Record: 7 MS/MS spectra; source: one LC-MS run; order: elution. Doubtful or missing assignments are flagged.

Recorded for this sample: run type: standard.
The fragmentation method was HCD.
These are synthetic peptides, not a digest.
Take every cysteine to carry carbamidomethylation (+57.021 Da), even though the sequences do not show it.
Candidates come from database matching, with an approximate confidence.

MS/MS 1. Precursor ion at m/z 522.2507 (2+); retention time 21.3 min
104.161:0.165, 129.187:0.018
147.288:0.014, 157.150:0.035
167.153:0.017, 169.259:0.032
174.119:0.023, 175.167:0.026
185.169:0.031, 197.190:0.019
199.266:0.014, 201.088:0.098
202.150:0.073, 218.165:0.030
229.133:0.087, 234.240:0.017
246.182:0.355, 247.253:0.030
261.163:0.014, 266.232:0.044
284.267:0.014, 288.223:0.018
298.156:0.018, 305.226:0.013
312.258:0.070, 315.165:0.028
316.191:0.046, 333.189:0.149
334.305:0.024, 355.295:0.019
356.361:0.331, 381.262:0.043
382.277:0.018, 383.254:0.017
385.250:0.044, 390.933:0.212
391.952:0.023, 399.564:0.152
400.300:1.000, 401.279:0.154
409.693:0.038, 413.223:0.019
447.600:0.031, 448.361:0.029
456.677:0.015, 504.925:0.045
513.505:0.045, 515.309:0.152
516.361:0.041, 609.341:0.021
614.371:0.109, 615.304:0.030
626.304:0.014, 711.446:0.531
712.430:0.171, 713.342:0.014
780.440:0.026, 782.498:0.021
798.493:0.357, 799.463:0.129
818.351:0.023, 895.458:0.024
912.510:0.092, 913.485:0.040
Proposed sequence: MNSPVDPGAR, 0.60
Peaks accounted for: 229.13 (y2-NH3)

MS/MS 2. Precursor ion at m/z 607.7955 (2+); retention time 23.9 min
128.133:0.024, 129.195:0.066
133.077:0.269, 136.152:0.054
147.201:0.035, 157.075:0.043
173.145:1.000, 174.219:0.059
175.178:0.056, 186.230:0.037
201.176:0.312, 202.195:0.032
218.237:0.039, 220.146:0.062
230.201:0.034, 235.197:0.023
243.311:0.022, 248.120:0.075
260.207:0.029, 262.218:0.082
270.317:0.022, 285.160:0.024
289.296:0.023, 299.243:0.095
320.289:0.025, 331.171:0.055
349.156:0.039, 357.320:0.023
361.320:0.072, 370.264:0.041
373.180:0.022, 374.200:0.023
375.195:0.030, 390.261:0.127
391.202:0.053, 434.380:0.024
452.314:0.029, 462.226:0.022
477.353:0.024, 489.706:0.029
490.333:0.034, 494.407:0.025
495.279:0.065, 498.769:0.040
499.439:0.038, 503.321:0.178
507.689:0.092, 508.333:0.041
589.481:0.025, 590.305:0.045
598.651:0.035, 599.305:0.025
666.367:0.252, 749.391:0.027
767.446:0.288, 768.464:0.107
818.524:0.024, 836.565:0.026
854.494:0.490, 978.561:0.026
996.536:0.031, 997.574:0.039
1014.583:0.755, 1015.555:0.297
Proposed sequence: TVCSTYLQSR, 0.60
Peaks accounted for: 666.37 (y5), 373.18 (y3-NH3), 749.39 (y6-H2O), 375.20 (y6-H2O++)

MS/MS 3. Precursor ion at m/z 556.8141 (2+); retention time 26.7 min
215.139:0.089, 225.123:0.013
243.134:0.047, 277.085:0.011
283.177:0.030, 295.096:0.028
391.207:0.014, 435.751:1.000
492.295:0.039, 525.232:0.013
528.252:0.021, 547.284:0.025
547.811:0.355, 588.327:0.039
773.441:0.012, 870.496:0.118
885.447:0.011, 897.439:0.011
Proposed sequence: EIPGKGGIWR, 0.90
Modifications: none
Peaks accounted for: 588.33 (y5), 773.44 (y7), 870.50 (y8), 435.75 (y8++), 492.30 (y9++), 243.13 (b2), 225.12 (b2-H2O), 215.14 (a2), 547.81 (prec-H2O++), 283.18 (PGK internal)

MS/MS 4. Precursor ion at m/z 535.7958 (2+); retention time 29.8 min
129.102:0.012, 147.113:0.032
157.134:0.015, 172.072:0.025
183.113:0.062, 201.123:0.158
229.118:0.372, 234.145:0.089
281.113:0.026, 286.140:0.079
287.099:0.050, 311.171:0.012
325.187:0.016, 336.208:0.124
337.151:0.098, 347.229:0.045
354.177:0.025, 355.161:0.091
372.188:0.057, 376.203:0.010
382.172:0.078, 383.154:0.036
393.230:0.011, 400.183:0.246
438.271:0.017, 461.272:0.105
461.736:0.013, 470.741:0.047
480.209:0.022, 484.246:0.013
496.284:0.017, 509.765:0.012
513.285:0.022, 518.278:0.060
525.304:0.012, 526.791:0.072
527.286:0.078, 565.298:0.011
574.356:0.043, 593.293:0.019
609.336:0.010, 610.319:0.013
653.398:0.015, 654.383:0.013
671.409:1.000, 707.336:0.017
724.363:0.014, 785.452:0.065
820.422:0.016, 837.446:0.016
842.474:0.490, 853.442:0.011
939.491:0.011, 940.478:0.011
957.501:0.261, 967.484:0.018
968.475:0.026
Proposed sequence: LDGNPINLSK, 0.99
Modifications: none
Peaks accounted for: 147.11 (y1), 234.15 (y2), 347.23 (y3), 461.27 (y4), 574.36 (y5), 671.41 (y6), 336.21 (y6++), 785.45 (y7), 393.23 (y7++), 842.47 (y8), 957.50 (y9), 229.12 (b2), 286.14 (b3), 400.18 (b4), 610.32 (b6), 724.36 (b7), 837.45 (b8), 129.10 (y1-H2O), 653.40 (y6-H2O), 654.38 (y6-NH3), 939.49 (y9-H2O), 940.48 (y9-NH3), 470.74 (y9-NH3++), 382.17 (b4-H2O), 383.15 (b4-NH3), 480.21 (b5-NH3), 593.29 (b6-NH3), 707.34 (b7-NH3), 820.42 (b8-NH3), 201.12 (a2), 372.19 (a4), 526.79 (prec-H2O++), 527.29 (prec-NH3++), 172.07 (GN internal), 287.10 (DGN internal), 325.19 (NPI internal), 438.27 (PINL internal), 525.30 (PINLS internal)

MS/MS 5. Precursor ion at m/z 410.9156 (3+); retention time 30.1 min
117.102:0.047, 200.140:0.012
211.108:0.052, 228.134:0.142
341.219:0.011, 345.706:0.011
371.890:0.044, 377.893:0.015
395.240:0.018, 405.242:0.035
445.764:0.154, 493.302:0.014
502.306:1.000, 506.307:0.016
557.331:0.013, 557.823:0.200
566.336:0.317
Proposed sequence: VQLTVYVRPR, 0.99
Modifications: none
Peaks accounted for: 345.71 (y5++), 395.24 (y6++), 445.76 (y7++), 502.31 (y8++), 566.34 (y9++), 377.89 (y9+++), 228.13 (b2), 341.22 (b3), 493.30 (y8-H2O++), 557.33 (y9-H2O++), 557.82 (y9-NH3++), 211.11 (b2-NH3), 200.14 (a2), 405.24 (prec-NH3+++)

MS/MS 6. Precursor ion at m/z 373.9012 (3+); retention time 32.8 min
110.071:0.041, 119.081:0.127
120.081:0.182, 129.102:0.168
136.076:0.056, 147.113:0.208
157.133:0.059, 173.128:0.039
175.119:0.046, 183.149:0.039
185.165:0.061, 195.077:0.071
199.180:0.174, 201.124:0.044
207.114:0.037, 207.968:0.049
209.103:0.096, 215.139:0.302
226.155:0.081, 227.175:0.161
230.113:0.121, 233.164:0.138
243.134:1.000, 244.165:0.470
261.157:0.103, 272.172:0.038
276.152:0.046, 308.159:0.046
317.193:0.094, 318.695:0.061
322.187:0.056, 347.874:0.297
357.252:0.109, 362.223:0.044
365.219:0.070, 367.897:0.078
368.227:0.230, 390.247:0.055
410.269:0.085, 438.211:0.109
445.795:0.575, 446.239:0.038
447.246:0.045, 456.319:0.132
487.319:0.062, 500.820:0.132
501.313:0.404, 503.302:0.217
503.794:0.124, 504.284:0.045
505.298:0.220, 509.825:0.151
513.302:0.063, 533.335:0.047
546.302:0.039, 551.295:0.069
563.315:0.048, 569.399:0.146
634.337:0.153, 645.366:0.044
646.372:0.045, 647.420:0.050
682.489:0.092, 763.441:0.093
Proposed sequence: TQAHLLVLPK, 0.99
Modifications: none
Peaks accounted for: 147.11 (y1), 244.17 (y2), 357.25 (y3), 456.32 (y4), 569.40 (y5), 682.49 (y6), 445.80 (y8++), 509.83 (y9++), 230.11 (b2), 438.21 (b4), 551.30 (b5), 276.15 (b5++), 763.44 (b7), 129.10 (y1-H2O), 226.16 (y2-H2O), 501.31 (y9-NH3++), 646.37 (b6-H2O), 367.90 (prec-H2O+++), 368.23 (prec-NH3+++), 322.19 (AHL internal), 110.07 (H immonium)

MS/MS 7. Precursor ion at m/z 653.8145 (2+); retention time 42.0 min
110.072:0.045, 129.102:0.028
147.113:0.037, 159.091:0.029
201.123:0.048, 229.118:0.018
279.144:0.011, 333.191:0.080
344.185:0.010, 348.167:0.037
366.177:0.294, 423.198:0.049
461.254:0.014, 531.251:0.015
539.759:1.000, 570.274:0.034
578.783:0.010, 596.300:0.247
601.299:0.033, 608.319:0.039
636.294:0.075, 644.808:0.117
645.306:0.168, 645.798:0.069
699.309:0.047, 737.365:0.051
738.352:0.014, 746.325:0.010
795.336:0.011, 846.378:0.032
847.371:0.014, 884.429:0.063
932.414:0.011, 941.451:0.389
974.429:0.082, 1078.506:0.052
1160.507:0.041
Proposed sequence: DIHGFEFQWK, 0.99
Modifications: none
Peaks accounted for: 147.11 (y1), 333.19 (y2), 461.25 (y3), 608.32 (y4), 737.37 (y5), 884.43 (y6), 941.45 (y7), 1078.51 (y8), 539.76 (y8++), 596.30 (y9++), 229.12 (b2), 366.18 (b3), 423.20 (b4), 699.31 (b6), 846.38 (b7), 974.43 (b8), 1160.51 (b9), 129.10 (y1-H2O), 531.25 (y8-NH3++), 348.17 (b3-H2O), 201.12 (a2), 644.81 (prec-H2O++), 645.31 (prec-NH3++), 110.07 (H immonium), 159.09 (W immonium)